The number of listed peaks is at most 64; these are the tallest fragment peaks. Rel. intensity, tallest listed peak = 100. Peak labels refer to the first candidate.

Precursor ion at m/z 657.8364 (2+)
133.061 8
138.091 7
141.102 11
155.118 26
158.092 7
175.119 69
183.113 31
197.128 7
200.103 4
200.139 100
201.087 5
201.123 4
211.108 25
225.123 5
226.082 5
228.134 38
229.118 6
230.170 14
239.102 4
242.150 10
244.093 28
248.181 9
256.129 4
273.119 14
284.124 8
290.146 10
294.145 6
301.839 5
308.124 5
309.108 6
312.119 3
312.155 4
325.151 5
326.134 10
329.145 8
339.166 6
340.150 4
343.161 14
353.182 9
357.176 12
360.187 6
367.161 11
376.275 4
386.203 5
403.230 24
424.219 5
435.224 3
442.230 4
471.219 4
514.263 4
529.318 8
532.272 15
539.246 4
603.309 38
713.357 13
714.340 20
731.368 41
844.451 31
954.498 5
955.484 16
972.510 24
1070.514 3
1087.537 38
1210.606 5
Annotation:
y1 +R: 175.119
y2 +D: 290.146
y3 +I: 403.230
y4 +E: 532.272
y5 +A: 603.309
y6 +Q: 731.368
y7 +L: 844.451
y8 +Q: 972.510
y9 +D: 1087.537
b2 +NL: 228.134
b3 +D: 343.161
b4 +Q: 471.219
y1-17: 158.092
y2-17: 273.119
y3-17: 386.203
y4-18: 514.263
y6-18: 713.357
y6-17: 714.340
y8-18: 954.498
y8-17: 955.484
y9-17: 1070.514
b2-17: 211.108
b3-18: 325.151
b3-17: 326.134
a2: 200.139
QA internal: 200.103
AE internal: 201.087
LD-28 internal: 201.123
LD internal: 229.118
QL internal: 242.150
DQ internal: 244.093
QAE internal: 329.145
LDQ internal: 357.176
LQAE internal: 442.230
Shortlist:
* NLDQLQAEIDR | firm, 99%
Molecular formula: C54H91N17O21 | Precursor error: +0.5 ppm | Explained intensity: 74% | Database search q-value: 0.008 | Protein: Hemocyanin type 2 (A0A7R6MNQ8) | Precursor neutral mass: 1313.658 Da

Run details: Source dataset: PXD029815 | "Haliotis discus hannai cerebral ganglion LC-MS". Sample source (organism): Haliotis discus hannai. Sample conditions: run type: fraction series; material: cerebral ganglion; time of day: 00:00 (group D) and 12:00 (group L) mixed in TMT set. The peptides come from proteins digested with trypsin. MS2 spectra: HCD, acquired on LTQ FT.